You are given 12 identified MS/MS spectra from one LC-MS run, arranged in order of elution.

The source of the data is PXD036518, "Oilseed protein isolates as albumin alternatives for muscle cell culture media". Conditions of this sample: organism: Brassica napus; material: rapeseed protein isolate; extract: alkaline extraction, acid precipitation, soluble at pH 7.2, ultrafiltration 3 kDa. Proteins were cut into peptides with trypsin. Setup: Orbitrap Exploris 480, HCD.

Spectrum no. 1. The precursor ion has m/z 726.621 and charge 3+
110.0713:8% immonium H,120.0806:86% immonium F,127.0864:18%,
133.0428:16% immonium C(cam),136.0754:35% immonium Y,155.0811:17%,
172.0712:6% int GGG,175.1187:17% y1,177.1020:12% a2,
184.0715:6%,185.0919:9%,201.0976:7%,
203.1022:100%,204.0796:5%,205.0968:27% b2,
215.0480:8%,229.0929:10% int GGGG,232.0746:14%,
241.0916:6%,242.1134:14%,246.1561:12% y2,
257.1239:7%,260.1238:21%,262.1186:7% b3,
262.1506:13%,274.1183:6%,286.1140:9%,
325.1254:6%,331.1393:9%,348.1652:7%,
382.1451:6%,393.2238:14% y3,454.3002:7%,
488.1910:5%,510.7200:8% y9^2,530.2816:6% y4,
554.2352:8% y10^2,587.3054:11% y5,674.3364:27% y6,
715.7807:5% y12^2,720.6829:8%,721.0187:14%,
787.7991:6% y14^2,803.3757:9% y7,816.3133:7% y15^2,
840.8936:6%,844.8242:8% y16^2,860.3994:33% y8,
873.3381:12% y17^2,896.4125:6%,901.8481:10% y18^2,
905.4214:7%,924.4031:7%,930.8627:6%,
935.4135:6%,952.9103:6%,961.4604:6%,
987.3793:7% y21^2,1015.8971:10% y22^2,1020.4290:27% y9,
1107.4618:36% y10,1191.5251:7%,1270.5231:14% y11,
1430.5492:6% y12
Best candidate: FGGGGGGGGGSC[+57.0215]YSC[+57.0215]GESGHFAR (99%)
Theoretical neutral mass: 2176.8439 Da; Bonds covered: 20 of 22; Order taken from the database: G10-S11

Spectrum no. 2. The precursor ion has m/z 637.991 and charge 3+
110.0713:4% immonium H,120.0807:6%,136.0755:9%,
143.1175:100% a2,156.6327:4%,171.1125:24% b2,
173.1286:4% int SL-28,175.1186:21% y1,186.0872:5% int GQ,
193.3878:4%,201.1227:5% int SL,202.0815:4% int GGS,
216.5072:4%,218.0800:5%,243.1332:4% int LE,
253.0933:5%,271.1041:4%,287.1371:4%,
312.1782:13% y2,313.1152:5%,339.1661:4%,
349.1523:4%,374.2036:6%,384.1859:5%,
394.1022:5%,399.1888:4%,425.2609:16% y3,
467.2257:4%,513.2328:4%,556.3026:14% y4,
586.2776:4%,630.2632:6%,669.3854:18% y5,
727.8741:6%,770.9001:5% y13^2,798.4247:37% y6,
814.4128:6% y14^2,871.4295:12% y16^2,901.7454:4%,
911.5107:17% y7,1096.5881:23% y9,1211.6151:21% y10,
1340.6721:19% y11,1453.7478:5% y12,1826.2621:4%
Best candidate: AVGGSSLEDGQIELMLHR (99%)
Theoretical neutral mass: 1910.9520 Da; Bonds covered: 14 of 17; Order taken from the database: A1-V2, G10-Q11

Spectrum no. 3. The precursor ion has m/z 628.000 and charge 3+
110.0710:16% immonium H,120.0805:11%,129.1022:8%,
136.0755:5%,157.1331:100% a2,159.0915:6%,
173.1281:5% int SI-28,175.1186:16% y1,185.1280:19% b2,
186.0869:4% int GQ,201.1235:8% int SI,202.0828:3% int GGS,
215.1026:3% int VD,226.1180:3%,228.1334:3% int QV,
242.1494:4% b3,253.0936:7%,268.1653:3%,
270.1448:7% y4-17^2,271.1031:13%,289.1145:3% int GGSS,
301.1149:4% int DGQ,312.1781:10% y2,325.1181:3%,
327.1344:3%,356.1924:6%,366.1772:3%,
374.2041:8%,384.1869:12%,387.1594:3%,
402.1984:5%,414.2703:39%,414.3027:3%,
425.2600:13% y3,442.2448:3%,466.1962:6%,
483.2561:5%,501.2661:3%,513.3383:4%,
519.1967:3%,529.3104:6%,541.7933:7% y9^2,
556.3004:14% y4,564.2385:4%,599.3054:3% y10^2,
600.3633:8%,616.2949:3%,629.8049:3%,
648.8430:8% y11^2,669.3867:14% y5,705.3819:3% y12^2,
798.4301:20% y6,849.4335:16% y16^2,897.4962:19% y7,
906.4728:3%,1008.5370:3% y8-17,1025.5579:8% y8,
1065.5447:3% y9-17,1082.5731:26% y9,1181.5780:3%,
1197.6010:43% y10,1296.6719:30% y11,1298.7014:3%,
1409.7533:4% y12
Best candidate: AIGGSSIVDGQVELMLHR (99%)
Theoretical neutral mass: 1880.9778 Da; Bonds covered: 14 of 17; Order taken from the database: A1-I2, G4-S6

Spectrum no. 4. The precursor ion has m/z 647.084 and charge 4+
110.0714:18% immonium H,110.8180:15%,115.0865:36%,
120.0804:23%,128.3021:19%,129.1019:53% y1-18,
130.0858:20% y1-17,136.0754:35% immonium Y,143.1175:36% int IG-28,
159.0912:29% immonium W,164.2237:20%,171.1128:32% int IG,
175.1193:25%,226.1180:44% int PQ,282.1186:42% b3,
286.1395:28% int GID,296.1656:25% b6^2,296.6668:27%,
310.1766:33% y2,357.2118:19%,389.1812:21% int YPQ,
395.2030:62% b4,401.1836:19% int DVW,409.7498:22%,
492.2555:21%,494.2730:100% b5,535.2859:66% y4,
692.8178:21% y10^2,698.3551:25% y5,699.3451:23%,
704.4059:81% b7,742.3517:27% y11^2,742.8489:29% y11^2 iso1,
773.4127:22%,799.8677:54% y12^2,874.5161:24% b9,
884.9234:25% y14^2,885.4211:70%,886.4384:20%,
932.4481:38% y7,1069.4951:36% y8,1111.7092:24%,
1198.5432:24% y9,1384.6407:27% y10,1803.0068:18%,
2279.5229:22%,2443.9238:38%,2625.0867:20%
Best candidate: GSHLVPLIGIDVWEHAYYPQYK (99%)
Theoretical neutral mass: 2584.3114 Da; Bonds covered: 16 of 21; Order taken from the database: G1-H3, A16-Y17, P19-Q20, Y21-K22

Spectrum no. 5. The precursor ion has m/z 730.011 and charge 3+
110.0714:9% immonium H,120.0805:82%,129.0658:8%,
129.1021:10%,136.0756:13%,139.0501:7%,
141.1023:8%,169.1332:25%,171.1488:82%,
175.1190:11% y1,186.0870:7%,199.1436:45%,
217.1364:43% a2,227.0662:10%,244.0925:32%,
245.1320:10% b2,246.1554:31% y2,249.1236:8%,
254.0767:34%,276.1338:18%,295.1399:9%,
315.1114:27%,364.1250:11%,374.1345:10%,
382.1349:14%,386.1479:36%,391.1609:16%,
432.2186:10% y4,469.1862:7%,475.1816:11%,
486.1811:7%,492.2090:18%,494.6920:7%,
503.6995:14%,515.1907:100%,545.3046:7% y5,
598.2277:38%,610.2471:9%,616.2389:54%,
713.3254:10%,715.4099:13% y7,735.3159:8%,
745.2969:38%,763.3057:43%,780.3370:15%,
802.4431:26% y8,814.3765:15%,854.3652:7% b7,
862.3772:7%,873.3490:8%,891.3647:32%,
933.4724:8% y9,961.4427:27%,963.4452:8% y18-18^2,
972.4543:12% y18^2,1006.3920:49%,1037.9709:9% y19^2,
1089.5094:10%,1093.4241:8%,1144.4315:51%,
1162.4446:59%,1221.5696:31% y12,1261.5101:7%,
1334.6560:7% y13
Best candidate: IMEIDDHIGC[+57.0215]AMSGLIADAR (99%)
Theoretical neutral mass: 2187.0122 Da; Bonds covered: 11 of 19; Order taken from the database: E3-H7, G9-A11, G14-L15, A17-D18

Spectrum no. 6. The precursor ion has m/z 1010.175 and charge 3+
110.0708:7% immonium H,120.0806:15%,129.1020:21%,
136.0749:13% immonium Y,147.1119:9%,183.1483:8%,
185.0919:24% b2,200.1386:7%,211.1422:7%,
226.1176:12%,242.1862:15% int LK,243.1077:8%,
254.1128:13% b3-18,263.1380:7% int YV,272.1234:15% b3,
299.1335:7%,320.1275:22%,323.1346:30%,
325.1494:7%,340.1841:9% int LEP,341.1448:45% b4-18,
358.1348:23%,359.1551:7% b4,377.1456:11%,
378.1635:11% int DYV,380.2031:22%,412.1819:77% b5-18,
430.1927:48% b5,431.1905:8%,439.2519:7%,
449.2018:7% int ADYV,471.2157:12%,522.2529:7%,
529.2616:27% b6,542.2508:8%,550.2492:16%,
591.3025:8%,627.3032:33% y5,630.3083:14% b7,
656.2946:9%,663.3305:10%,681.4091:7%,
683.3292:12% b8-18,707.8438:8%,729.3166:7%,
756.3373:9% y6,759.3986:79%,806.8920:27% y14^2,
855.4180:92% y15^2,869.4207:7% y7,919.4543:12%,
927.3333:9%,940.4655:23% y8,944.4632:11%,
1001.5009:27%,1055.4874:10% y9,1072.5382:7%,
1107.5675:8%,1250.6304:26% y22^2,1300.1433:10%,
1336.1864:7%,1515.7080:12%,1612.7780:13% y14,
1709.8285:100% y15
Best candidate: [+42.0106]-AASSAVTADYVLKPPPYSLDALEPHMSR (99%)
Theoretical neutral mass: 3027.5012 Da; Bonds covered: 13 of 27; Order taken from the database: A1-A2, A8-K13, P15-L19, P24-R28

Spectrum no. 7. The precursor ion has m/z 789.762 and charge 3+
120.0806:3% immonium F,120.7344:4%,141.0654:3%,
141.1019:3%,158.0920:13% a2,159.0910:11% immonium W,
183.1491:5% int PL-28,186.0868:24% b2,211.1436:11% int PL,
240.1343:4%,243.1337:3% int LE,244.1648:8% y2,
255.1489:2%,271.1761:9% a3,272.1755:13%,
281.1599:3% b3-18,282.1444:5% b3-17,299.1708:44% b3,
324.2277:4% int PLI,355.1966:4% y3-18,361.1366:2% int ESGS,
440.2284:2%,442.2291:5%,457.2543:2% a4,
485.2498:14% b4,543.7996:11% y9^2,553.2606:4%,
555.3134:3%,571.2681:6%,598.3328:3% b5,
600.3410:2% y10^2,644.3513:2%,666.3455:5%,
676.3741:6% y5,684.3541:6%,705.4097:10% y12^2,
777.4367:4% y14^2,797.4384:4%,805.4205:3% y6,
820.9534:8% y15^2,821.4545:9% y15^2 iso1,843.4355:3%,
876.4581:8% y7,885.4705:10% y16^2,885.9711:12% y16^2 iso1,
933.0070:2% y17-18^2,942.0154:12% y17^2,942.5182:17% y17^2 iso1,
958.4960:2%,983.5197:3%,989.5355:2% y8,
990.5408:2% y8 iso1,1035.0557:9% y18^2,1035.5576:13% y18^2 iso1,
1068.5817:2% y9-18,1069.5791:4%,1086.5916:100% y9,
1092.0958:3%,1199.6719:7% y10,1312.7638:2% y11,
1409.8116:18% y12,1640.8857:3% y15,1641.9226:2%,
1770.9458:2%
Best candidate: NALWLESGSPLIPLAEFREPK (99%)
Theoretical neutral mass: 2366.2634 Da; Bonds covered: 15 of 20; Organism: Brassica napus; Order taken from the database: N1-A2, G8-S9, F17-E19, P20-K21

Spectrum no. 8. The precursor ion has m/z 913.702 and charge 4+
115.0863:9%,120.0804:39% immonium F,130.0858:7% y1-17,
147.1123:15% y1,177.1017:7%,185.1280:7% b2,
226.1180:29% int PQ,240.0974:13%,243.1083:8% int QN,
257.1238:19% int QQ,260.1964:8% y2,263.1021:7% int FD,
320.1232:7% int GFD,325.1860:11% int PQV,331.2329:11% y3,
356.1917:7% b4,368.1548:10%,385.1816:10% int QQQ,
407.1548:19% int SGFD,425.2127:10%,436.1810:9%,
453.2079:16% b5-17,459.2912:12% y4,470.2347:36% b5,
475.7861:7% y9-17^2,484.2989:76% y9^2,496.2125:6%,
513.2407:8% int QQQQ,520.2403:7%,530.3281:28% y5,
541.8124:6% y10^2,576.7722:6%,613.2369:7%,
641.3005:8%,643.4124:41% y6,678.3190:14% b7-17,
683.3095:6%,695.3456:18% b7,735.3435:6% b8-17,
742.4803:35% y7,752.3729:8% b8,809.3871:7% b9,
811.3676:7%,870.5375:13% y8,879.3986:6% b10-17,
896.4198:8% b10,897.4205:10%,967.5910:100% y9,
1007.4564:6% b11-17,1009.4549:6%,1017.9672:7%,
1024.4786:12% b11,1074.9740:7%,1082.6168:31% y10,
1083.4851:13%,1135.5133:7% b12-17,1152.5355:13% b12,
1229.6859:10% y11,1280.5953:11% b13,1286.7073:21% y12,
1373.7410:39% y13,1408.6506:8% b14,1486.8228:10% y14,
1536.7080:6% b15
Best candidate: LAGNNPQGGSQQQQQQQQNMLSGFDPQVLAQALK (99%)
Theoretical neutral mass: 3650.7860 Da; Bonds covered: 26 of 33; Order taken from the database: L1-A2, G3-N4, P6-Q7, Q16-M20

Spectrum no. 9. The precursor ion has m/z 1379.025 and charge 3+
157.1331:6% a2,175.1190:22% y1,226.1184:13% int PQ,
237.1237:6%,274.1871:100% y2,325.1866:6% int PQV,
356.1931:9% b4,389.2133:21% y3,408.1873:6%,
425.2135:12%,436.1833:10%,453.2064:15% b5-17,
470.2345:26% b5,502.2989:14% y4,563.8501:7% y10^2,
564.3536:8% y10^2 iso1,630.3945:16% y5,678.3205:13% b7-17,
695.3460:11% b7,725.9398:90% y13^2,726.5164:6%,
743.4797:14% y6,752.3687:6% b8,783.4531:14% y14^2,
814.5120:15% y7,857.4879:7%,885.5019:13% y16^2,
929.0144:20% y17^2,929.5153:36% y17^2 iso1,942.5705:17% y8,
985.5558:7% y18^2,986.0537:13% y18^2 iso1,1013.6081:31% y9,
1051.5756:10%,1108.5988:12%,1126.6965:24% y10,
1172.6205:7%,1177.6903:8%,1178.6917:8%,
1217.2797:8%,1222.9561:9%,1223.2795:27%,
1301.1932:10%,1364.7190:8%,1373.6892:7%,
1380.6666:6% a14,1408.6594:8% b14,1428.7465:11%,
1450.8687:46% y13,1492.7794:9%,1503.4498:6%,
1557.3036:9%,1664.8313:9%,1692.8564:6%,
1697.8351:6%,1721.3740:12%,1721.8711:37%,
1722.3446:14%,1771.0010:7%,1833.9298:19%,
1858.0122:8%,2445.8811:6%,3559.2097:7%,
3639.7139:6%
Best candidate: LAGNNPQGGSQQQQQQQQNMLSGFDPQVLAQALKIDVR (99%)
Theoretical neutral mass: 4134.0665 Da; Bonds covered: 20 of 37; Order taken from the database: L1-N4, P6-Q7, G9-Q14, Q15-M20, G23-F24, P26-V28

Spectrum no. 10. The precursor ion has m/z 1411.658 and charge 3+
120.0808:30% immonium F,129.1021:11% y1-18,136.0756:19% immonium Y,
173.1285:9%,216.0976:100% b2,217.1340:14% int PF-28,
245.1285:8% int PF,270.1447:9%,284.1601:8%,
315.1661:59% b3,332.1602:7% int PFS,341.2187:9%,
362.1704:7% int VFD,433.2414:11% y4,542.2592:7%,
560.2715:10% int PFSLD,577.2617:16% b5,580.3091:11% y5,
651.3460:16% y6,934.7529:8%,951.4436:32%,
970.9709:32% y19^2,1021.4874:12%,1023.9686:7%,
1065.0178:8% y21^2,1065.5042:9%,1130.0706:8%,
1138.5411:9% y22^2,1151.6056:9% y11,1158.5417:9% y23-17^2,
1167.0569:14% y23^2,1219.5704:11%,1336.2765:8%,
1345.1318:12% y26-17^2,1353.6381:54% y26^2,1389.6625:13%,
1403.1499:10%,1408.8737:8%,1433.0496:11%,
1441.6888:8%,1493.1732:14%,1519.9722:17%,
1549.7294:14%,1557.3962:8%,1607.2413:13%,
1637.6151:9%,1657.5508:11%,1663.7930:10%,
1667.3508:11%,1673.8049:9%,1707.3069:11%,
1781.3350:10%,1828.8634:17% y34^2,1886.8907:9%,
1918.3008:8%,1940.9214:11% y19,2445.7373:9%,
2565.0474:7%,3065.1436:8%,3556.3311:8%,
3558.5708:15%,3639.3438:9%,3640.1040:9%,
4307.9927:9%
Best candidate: TNVFDPFSLDLYDPFEGFSTPSGMTNTTSKDVAAFTNAK (90%)
Theoretical neutral mass: 4231.9572 Da; Bonds covered: 12 of 38; Organism: Brassica napus; Order taken from the database: T1-N2, F4-D5, P6-D13, P14-E16, S19-T20, P21-T28, S29-A33, T36-K39

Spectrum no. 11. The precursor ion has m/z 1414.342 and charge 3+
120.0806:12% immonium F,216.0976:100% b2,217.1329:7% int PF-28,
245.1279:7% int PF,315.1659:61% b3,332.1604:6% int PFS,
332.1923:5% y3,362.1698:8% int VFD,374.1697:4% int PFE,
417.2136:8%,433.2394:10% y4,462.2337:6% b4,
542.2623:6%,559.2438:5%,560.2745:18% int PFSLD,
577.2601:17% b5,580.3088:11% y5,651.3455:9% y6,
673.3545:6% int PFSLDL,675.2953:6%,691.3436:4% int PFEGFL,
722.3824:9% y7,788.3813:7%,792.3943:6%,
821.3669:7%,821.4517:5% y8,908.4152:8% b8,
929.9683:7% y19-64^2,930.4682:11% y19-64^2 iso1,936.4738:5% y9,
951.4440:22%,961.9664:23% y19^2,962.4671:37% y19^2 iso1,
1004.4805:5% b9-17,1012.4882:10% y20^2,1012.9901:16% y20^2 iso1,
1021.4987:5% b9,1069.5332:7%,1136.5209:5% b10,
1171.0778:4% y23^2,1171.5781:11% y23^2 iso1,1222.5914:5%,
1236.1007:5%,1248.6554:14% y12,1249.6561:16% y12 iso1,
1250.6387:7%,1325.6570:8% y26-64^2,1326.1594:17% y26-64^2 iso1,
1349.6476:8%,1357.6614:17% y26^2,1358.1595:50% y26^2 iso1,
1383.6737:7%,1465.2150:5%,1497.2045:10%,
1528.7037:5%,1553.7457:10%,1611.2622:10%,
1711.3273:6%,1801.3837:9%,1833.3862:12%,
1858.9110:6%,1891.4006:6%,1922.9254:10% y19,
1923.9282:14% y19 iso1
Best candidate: TNVFDPFSLDLYDPFEGFLTPSGM[+15.9949]TNAPSKDVAAFTNAK (99%)
Theoretical neutral mass: 4239.9987 Da; Bonds covered: 19 of 38; Organism: Brassica napus; Order taken from the database: T1-N2, P6-S8, L11-D13, P14-E16, G17-L19, P21-A27, P28-K30, N37-K39

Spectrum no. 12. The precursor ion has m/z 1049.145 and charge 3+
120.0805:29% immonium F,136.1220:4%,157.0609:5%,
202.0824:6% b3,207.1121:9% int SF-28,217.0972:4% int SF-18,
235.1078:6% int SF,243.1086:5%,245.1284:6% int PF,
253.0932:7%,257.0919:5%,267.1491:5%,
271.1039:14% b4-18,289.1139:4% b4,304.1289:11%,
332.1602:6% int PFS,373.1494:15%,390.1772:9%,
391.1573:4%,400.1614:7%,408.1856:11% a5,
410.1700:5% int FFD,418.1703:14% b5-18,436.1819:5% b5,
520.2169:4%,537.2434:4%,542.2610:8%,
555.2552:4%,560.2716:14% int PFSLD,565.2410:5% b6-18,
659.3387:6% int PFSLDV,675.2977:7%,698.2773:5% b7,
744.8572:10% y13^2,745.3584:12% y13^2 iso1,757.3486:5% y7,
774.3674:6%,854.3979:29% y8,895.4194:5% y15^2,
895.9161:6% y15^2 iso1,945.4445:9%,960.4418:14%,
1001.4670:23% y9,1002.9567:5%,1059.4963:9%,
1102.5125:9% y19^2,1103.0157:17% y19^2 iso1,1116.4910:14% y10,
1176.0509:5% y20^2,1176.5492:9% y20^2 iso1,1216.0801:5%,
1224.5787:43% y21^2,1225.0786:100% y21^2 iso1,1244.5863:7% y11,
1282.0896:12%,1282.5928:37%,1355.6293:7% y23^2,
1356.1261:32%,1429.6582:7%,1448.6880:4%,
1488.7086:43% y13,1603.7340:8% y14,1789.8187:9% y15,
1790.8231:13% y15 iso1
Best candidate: GGSSFFDPFSLDVWDPFKDFPSSSSFSR (99%)
Theoretical neutral mass: 3144.4141 Da; Bonds covered: 14 of 27; Order taken from the database: G1-S3, F6-D7, S10-V13, P16-F17, S22-R28